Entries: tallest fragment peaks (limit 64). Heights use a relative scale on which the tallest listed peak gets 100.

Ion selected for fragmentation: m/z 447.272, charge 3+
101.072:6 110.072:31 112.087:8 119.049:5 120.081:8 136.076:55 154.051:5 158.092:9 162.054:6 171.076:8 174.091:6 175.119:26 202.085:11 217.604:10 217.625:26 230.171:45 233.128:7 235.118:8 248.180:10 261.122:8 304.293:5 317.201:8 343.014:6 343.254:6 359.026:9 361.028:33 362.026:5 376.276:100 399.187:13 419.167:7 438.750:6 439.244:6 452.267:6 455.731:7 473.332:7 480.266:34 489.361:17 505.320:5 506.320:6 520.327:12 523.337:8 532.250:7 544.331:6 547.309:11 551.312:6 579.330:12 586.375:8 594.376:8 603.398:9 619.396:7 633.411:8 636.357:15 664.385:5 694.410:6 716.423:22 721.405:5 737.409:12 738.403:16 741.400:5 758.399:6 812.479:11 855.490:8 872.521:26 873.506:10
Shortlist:
- [TMT6plex]-SYVGTNLK[TMT6plex] [0.99]
Elemental formula: C55[13C]8H104N12[15N]2O17 | Intensity explained: 39% | Bond coverage: 7 of 7 | Protein: Golgi brefeldin A resistant guanine nucleotide exchange factor 1 (Gbf1, F1M8X9) | Order not shown by the fragments: none
Assigned peaks: 376.276 [y1]; 489.361 [y2]; 603.398 [y3]; 317.201 [b1]; 480.266 [b2]; 579.330 [b3]; 636.357 [b4]; 737.409 [b5]; 586.375 [y3-NH3]; 452.267 [a2]; 136.076 [immonium Y]; 230.171 [intact tag]

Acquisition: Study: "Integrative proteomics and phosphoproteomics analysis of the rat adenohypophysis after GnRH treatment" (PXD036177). Sample origin: Rattus norvegicus. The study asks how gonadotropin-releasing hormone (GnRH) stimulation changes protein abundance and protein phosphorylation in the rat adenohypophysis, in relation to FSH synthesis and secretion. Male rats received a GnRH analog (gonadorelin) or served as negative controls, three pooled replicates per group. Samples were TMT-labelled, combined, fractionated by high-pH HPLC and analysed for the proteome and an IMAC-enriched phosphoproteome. Experimental condition: material: adenohypophysis; multiplexed conditions: negative control and GnRH (gonadorelin) treated. Protease: trypsin. The fragmentation method was HCD, and the measurements were made on Q Exactive HF.